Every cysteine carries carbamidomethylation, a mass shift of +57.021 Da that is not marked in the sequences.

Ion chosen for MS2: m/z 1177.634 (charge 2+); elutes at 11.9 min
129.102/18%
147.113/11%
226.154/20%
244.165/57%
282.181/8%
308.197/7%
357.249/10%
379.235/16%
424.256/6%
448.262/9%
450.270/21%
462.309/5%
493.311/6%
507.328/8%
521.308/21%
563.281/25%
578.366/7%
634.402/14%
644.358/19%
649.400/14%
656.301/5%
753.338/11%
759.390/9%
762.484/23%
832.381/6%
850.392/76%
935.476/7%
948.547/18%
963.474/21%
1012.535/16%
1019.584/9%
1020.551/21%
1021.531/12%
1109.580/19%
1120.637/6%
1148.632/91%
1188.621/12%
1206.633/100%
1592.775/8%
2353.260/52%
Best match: KPPLAAALGEAEPPGPVDATDLPK
How sure: 95%
Chemical formula: C106H172N26O34 | Calculated monoisotopic mass: 2353.2529 Da | Bonds covered: 15 of 23 | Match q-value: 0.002 | Observed mass: 2353.253 Da
Interpreted peaks: y1 +K 147.11, y2 +P 244.17, y3 +L 357.25, y6 +ATD 644.36, y7 +D 759.39, y10 +GPV 1012.54, y11 +P 1109.58, y12 +P 1206.63, y16 1592.78, b2 +KP 226.15, b5 +PLA 507.33, b6 +A 578.37, b7 +A 649.40, b8 +L 762.48, b10 +GE 948.55, b11 +A 1019.58, b12 +E 1148.63, y1-H2O 129.10, y12-H2O 1188.62, a12 1120.64, int. PLA 282.18, int. PPL 308.20, int. PPLA 379.24, int. PLAAA 424.26, int. PPLAA 450.27, int. PPLAAA 521.31, int. PPGPVD 563.28

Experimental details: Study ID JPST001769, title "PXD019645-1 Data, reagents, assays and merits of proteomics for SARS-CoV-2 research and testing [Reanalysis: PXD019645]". Proteolytic enzyme: trypsin. The instrument in this experiment was Orbitrap Fusion Lumos.